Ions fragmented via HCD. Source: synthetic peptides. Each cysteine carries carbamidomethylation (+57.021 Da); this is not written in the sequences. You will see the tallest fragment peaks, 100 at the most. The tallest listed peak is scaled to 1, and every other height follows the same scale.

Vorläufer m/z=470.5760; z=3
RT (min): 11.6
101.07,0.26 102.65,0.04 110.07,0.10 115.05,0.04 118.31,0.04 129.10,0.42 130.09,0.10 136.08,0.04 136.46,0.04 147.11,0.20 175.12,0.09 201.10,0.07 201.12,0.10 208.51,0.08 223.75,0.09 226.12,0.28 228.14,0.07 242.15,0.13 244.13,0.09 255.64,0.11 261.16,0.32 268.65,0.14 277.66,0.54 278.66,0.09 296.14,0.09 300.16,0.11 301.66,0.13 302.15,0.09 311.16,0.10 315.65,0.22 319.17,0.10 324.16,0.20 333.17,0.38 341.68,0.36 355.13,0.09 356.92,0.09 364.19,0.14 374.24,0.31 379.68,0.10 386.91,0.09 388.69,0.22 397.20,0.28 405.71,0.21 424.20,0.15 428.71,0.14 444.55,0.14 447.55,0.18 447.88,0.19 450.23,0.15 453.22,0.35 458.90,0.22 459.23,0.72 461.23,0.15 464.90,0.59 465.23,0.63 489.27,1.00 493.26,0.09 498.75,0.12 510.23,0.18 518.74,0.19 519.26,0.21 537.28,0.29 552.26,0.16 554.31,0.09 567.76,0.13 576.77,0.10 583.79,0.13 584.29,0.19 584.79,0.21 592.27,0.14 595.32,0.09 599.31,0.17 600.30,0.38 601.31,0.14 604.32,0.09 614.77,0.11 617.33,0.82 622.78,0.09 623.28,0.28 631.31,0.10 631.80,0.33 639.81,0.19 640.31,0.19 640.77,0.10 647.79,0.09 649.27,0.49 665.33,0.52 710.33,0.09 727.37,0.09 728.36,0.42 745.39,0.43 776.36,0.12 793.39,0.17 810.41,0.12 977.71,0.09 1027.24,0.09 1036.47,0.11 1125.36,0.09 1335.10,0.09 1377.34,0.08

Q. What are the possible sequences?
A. LQHGTQQQDLNK [99%]

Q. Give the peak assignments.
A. y1 (147.11), y2 (261.16), y3 (374.24), y4 (489.27), y5 (617.33), y6 (745.39), y10^2 (584.79), b2 (242.15), b5 (537.28), b6 (665.33), b6^2 (333.17), b7 (793.39), b7^2 (397.20), b8^2 (461.23), b9 (1036.47), b9^2 (518.74), y1-H2O (129.10), y1-NH3 (130.09), y2-NH3 (244.13), y5-H2O (599.31), y5-NH3 (600.30), y5-H2O^2 (300.16), y6-H2O (727.37), y6-NH3 (728.36), y6-H2O^2 (364.19), y7-NH3^2 (428.71), y11-H2O^2 (639.81), y11-NH3^2 (640.31), b5-H2O (519.26), b6-H2O^2 (324.16), b7-NH3 (776.36), b7-NH3^2 (388.69), b9-NH3^2 (510.23), precursor-NH3^3 (464.90), internal-HGT (296.14), internal-QHGT (424.20), imm(Q) (101.07), imm(H) (110.07), precursor-NH3^3 isotope (465.23)

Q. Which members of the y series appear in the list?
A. y1, y2, y3, y4, y5, y6 and y10.

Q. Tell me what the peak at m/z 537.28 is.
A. Assignment for m/z 537.28: b5, i.e. the first 5 residues (LQHGT), charge 1+.